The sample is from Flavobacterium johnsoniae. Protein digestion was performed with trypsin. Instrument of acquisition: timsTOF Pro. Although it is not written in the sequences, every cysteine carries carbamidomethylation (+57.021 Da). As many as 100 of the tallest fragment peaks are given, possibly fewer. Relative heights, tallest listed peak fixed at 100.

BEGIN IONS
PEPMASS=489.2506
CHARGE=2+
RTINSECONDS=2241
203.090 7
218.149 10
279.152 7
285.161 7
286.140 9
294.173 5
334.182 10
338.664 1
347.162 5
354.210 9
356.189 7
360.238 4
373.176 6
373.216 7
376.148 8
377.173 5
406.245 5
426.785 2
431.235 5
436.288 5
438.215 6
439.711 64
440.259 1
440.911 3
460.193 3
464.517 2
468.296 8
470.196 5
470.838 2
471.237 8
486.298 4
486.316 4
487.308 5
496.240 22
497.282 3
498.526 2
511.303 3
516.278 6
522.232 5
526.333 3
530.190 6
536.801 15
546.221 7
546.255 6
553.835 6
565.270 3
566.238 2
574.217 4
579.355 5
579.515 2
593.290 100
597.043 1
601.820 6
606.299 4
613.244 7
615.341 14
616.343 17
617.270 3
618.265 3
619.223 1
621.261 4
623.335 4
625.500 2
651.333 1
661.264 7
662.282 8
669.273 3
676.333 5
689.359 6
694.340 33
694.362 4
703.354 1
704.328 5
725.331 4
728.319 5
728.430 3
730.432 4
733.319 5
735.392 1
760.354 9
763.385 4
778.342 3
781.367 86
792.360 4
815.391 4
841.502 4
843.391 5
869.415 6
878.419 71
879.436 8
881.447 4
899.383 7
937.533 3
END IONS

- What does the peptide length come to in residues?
  Residues: 9.

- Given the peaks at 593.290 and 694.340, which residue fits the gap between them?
  The residue mass of threonine (T) is 101.048, which matches the gap of 101.050.

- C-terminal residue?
  Lysine, symbol K.

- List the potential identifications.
  VPSTPYDAK, probability 0.99

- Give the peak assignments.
  y2 (218.149), int PST (286.140), y6-H2O++ (338.664), int PYD (376.148), y8++ (439.711), y4 (496.240), int PSTPY (546.255), y5 (593.290), y6-H2O (676.333), y6 (694.340), b7 (760.354), y7 (781.367), y8 (878.419)

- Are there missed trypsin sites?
  It has none.